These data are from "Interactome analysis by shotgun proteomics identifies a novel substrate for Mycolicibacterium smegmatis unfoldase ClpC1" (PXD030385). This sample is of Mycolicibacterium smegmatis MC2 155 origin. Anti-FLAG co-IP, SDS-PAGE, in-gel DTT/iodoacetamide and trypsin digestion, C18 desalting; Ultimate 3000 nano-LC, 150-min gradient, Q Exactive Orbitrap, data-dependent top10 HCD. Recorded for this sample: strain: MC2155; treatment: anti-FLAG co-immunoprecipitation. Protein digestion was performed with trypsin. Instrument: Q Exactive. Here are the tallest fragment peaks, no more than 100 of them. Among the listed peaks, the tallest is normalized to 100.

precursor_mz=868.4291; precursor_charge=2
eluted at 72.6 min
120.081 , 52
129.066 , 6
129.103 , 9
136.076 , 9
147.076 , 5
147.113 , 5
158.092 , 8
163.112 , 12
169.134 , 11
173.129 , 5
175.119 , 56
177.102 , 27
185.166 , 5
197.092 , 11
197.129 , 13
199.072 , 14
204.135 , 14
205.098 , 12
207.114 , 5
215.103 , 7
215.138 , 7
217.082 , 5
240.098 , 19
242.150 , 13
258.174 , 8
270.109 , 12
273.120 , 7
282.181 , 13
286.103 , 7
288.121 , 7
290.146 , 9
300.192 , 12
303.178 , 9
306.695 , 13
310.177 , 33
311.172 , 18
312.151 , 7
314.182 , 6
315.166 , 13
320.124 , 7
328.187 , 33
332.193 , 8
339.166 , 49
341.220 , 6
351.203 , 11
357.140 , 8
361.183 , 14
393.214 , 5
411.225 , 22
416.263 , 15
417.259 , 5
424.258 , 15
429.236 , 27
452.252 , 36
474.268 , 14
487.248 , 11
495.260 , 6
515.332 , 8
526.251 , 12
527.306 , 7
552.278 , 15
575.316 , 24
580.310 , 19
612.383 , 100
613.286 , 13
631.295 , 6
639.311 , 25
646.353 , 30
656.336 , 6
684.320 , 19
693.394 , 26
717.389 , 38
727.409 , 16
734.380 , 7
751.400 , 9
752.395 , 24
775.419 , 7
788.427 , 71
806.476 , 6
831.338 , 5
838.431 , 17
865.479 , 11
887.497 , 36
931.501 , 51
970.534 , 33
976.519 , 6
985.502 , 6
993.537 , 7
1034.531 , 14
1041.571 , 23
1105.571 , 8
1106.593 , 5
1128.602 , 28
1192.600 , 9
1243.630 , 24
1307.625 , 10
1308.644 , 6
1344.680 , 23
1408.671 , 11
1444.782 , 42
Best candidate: [Formyl]-VSITDSAM[Oxidation]VAAATLADR [85%]
Mods: formylation on the N-terminus and oxidation on M8
Precursor mass error: -1.2 ppm
Intensity explained: 43%
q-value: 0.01
Organism: Mycolicibacterium smegmatis
Stretches of unproven order: V1-S2
Annotation: y1-NH3 at 158.092, y1 at 175.119, b2-H2O at 197.092, b2 at 215.103, int VAA at 242.150, y2-NH3 at 273.120, y2 at 290.146, a3 at 300.192, b3-H2O at 310.177, int AAAT at 315.166, b3 at 328.187, y3 at 361.183, b4-H2O at 411.225, b4 at 429.236, y4 at 474.268, b5-H2O at 526.251, y5 at 575.316, b6-H2O at 613.286, b6 at 631.295, y6 at 646.353, b7-H2O at 684.320, y7 at 717.389, y8 at 788.427, y9 at 887.497, y10-CH4SO at 970.534, y10 at 1034.531, y11-CH4SO at 1041.571, y11 at 1105.571, y12-CH4SO at 1128.602, y12 at 1192.600, y13-CH4SO at 1243.630, y13 at 1307.625, y14-CH4SO at 1344.680, y14 at 1408.671